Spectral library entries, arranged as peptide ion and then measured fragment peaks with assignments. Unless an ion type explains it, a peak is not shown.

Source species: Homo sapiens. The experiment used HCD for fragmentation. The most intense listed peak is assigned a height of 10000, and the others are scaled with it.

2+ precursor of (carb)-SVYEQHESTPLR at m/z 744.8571
mass=131.05, height=644 b(1)
mass=136.08, height=5938 immonium Y
mass=175.12, height=4207 y(1)
mass=212.10, height=6138 b(2)-H2O
mass=230.11, height=2673 b(2)
mass=249.10, height=898 int. HE-H2O
mass=258.11, height=641 int. EQ
mass=265.12, height=958 int. YE-CO
mass=267.11, height=558 int. HE
mass=293.11, height=2637 int. YE
mass=365.18, height=643 a(3)
mass=368.23, height=1462 y(3)-NH3
mass=385.26, height=3513 y(3)
mass=393.18, height=2703 b(3)
mass=420.22, height=2666 y(7)^2
mass=421.17, height=987 int. YEQ
mass=475.25, height=1394 y(8)-H2O^2
mass=475.74, height=2108 y(8)-NH3^2
mass=486.30, height=1242 y(4)
mass=522.22, height=840 b(4)
mass=539.77, height=1171 y(9)-H2O^2
mass=548.77, height=1058 y(9)^2
mass=573.34, height=5522 y(5)
mass=621.79, height=749 y(10)-NH3^2
mass=630.30, height=4509 y(10)^2
mass=679.84, height=999 y(11)^2
mass=684.37, height=751 y(6)-H2O
mass=702.38, height=7217 y(6)
mass=735.86, height=729 precursor-H2O^2
mass=736.35, height=1580 precursor-NH3^2
mass=839.44, height=10000 y(7)
mass=916.38, height=582 b(7)
mass=949.48, height=837 y(8)-H2O
mass=950.47, height=1835 y(8)-NH3
mass=967.49, height=6011 y(8)
mass=1078.53, height=908 y(9)-H2O
mass=1079.52, height=1041 y(9)-NH3
mass=1096.54, height=6289 y(9)
mass=1259.60, height=5283 y(10)
P(correct): 0.99

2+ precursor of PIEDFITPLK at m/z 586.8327
mass=120.08, height=917 immonium F
mass=129.10, height=530 y(1)-H2O
mass=130.09, height=385 y(1)-NH3
mass=147.11, height=2173 y(1)
mass=183.15, height=10000 a(2)
mass=211.14, height=3840 b(2)
mass=340.19, height=735 b(3)
mass=357.25, height=6504 y(3)
mass=392.15, height=592 int. EDF
mass=455.22, height=855 b(4)
mass=458.30, height=2764 y(4)
mass=571.38, height=490 y(5)
mass=602.28, height=764 b(5)
mass=718.45, height=848 y(6)
mass=798.41, height=563 b(7)-H2O
mass=816.42, height=910 b(7)
mass=833.48, height=2216 y(7)
mass=962.52, height=7319 y(8)
P(correct): 0.99